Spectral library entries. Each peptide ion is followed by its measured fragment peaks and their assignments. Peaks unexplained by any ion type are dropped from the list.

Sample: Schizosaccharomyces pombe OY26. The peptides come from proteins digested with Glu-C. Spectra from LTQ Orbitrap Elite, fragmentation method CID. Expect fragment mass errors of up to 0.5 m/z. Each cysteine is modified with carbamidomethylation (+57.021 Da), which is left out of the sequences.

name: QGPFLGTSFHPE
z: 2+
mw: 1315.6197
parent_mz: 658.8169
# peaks
1132.60 0.04 y10 iso1;
1131.56 0.07 y10;
1054.53 0.30 b10-18;
917.50 0.07 b9-18;
888.59 0.09 y8 iso1;
887.44 0.19 y8;
869.38 0.04 y8-18;
775.36 0.33 y7 iso1;
774.35 1.00 y7;
757.39 0.06 y7-18 iso1;
756.43 0.17 y7-18;
718.52 0.06 y6 iso1;
717.40 0.12 y6;
617.37 0.07 y5 iso1;
616.31 0.17 y5;
583.35 0.06 b6-17;
566.45 0.25 y10^2+;
543.37 0.06 b5;
529.27 0.05 y4;
526.27 0.16 b5-17;
525.30 0.05 b5-18;
414.19 0.06 b4-17 iso1;
413.20 0.32 b4-17;
412.20 0.04 b4-18;
266.10 0.09 b3-17;
245.06 0.27 y2
Reliability: 99%

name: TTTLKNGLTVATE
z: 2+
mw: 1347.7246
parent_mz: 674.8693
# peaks
1146.64 0.14 y11;
1101.64 0.34 b11 iso1;
1100.67 0.67 b11;
1030.64 0.45 b10 iso1;
1029.61 1.00 b10;
1011.64 0.18 b10-18;
932.52 0.20 y9;
931.58 0.15 b9 iso1;
930.53 0.41 b9;
914.48 0.12 y9-18;
912.51 0.15 b9-18;
830.49 0.14 b8 iso1;
829.49 0.44 b8;
804.42 0.12 y8;
786.45 0.13 y8-18;
633.39 0.14 y6;
624.54 0.11 y12^2+;
601.53 0.64 b12^2+;
574.04 0.39 y11^2+;
527.30 0.12 b5-18;
520.25 0.16 y5;
517.40 0.22 a5;
502.25 0.24 y5-18;
401.21 0.14 y4-18;
399.18 0.17 b4-18;
320.09 0.22 y3;
249.04 0.42 y2
Reliability: 99%

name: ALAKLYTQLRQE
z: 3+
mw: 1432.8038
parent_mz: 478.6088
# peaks
889.40 0.03 b8;
660.34 0.04 b6;
644.11 0.09 b11^2+;
625.42 1.00 y10^2+;
616.66 0.30 y10-18^2+ or y10-17^2+;
589.99 0.10 y9^2+;
546.23 0.05 y4 iso1;
545.22 0.21 y4;
445.21 0.15 b8^2+;
436.08 0.11 b8-18^2+;
433.09 0.03 y3 iso1;
432.17 0.11 y3;
414.16 0.03 y3-18;
185.00 0.07 b2
Reliability: 99%

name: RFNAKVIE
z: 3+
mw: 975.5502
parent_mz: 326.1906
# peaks
617.26 0.02 b5;
489.19 0.04 b4;
488.28 0.02 y4;
470.29 0.02 y4-18;
418.18 0.04 b3;
415.28 1.00 b7^2+;
358.81 0.07 b6^2+;
147.98 0.11 y1;
129.97 0.09 y1-18
Reliability: 99%